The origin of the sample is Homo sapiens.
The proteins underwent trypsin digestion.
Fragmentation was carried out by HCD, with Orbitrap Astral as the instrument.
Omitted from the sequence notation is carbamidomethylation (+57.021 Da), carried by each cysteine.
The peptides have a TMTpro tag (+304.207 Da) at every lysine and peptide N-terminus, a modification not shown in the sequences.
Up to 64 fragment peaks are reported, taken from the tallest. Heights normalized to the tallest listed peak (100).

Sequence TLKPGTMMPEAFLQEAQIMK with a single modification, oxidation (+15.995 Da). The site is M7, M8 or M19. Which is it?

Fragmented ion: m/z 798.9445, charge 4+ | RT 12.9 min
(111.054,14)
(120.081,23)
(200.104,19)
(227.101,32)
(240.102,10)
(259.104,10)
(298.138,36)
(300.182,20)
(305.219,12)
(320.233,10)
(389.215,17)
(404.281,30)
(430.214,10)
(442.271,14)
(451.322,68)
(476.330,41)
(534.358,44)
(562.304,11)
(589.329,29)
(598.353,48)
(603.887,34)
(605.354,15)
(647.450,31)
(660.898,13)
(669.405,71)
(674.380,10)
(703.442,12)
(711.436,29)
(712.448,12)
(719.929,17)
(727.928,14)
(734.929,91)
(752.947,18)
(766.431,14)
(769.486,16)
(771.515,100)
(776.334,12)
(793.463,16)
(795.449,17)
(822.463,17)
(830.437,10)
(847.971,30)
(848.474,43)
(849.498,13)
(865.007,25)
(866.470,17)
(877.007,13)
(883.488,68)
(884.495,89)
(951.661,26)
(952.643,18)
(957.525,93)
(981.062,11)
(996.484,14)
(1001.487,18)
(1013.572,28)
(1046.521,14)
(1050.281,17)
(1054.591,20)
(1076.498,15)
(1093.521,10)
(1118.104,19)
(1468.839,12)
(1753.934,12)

It is M19, and not M8, that fits y2 at 598.353, b8^2+ at 734.929 and b11^2+ at 883.488. Evidence: b7^2+ at 669.405, b8^2+ at 734.929 and b11^2+ at 883.488. Fits M19. Does not fit M7. Localized to M19: TLKPGTMMPEAFLQEAQIM(ox)K.

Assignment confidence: secure, 99%
Ion assignments:
imm(F) 120.08
internal PEA 298.14
internal FLQ 389.22
y1 451.32
b3^2+ 476.33
y2-CH4SO 534.36
y2 598.35
b6^2+ 603.89
b7-NH3^2+ 660.90
b7^2+ 669.41
y3 711.44
b8^2+ 734.93
y4-NH3 822.46
b10^2+ 847.97
b10^2+ iso1 848.47
b11^2+ 883.49
b3 951.66
b13^2+ 1013.57
b8 1468.84